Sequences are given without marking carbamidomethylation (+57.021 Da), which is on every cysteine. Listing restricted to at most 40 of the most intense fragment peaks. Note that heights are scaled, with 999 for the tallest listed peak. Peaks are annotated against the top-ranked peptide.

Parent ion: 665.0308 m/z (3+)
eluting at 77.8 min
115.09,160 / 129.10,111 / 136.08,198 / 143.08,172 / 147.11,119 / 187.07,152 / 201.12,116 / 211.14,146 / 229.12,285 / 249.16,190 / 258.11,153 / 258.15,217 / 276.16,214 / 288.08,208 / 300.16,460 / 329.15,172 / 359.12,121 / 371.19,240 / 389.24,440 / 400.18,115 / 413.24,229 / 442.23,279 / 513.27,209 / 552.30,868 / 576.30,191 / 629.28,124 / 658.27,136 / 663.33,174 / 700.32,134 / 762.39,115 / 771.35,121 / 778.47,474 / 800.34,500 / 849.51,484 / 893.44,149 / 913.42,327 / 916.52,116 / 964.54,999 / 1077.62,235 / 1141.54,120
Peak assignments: 147.11: y1; 663.33: y7; 762.39: y8; 893.44: y9; 916.52: b8; 129.10: y1-18; 136.08: imm(Y)
Peptide candidates:
1) YVQIPTTLLAMVDSSIGGK	90%
Modified residues: none
Elemental formula: C89H149N21O28S
Monoisotopic mass: 1992.0602 Da
Precursor mass error: +5.2 ppm
Intensity explained: 10%
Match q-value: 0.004
Neutral mass: 1992.071 Da
Probably mixed in: AALDAANGDLLDAIIYLEK, 3+, precursor 663.69. Ions: 143.08: b2; 276.16: y2; 371.19: b4; 389.24: y3; 442.23: b5; 513.27: b6; 552.30: y4; 778.47: y6; 849.51: y7; 964.54: y8; 1077.62: y9

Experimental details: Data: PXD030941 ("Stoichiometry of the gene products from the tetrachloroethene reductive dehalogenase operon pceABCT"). Proteins were proteolysed with trypsin. These spectra were measured on Orbitrap Exploris 480.